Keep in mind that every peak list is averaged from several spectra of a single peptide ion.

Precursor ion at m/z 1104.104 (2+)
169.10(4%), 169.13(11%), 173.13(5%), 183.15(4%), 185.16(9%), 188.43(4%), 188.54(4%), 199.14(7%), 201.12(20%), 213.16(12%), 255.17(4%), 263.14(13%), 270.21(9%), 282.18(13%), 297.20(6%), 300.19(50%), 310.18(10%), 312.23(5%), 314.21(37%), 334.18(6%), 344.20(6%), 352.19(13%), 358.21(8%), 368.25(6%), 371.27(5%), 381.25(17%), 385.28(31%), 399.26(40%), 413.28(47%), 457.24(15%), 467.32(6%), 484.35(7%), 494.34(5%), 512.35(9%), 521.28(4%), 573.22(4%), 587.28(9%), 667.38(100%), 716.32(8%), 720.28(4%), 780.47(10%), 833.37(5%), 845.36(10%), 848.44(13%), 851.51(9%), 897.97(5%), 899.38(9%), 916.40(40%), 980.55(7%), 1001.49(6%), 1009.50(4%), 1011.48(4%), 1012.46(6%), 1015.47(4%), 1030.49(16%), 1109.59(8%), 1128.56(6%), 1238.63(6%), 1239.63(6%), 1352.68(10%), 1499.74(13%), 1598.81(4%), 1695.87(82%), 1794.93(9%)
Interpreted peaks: 173.13 = a2, 185.16 = int(LV-CO), 199.14 = int(VV), 201.12 = b2, 213.16 = int(LV), 282.18 = int(AIP), 300.19 = int(SLV), 310.18 = y2, 312.23 = int(LVV), 314.21 = b3, 344.20 = int(PVF), 358.21 = int(PIF), 385.28 = a4, 399.26 = int(SLVV), 413.28 = b4, 457.24 = y3, 484.35 = a5, 494.34 = b5-H2O, 512.35 = b5, 521.28 = int(PIFY), 587.28 = int(PVFNE), 667.38 = y5, 716.32 = int(PVFNEE), 780.47 = y6, 848.44 = y14++, 851.51 = y7, 897.97 = y15++, 980.55 = y8, 1109.59 = y9, 1238.63 = y10, 1239.63 = y10 M+1, 1352.68 = y11, 1499.74 = y12, 1598.81 = y13, 1695.87 = y14, 1794.93 = y15
Peptide matches: {"ISLVVPVFNEEEAIPIFYK": "99%"}
Modifications: none | Formula: C107H163N21O29 | Calculated monoisotopic mass: 2206.1926 Da | Organism: Escherichia coli

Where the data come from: This one is from Escherichia coli. Peptide fragmentation: HCD.